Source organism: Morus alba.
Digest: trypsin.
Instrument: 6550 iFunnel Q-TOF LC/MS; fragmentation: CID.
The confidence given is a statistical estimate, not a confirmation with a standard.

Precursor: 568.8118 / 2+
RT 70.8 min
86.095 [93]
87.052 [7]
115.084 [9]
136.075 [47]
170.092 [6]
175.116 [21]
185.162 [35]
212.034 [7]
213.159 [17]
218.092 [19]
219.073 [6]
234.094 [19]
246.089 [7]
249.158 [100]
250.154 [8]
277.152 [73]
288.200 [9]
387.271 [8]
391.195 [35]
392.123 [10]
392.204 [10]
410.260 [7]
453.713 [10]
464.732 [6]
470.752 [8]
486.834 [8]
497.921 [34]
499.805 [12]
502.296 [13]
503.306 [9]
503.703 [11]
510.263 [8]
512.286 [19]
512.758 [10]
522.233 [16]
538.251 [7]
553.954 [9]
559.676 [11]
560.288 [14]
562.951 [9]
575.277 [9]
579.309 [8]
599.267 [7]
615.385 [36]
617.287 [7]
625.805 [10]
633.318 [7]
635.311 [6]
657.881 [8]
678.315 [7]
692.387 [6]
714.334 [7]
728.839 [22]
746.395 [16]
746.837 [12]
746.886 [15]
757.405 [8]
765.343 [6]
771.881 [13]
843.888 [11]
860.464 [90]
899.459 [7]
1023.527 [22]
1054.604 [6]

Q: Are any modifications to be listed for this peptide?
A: Nope.

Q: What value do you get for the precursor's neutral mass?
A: The calculation (m/z − 1.00728) × 2 returns 1135.609 Da.

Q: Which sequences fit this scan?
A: LYNMIDVLR
Confidence: high

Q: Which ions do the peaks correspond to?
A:
a2+: 249.158
Imm-L/I: 86.095
y7+: 860.464
b2+: 277.152
Imm-Y: 136.075
y5+: 615.385
b3+: 391.195
internal VL-CO: 185.162
y8+: 1023.527
y1+: 175.116
internal VL: 213.159
b4+: 522.233
precursor-NH3++: 560.288
y4+: 502.296
y2+: 288.200
y3+: 387.271
internal NM: 246.089
b5+: 635.311

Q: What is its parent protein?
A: 4-hydroxy-tetrahydrodipicolinate reductase (L484_016953, W9QQT4, Morus notabilis), residues 317 to 325.

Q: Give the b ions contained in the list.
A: b2, b3, b4 and b5.

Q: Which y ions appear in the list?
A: y1, y2, y3, y4, y5, y7 and y8.

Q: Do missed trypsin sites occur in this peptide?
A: Zero missed sites.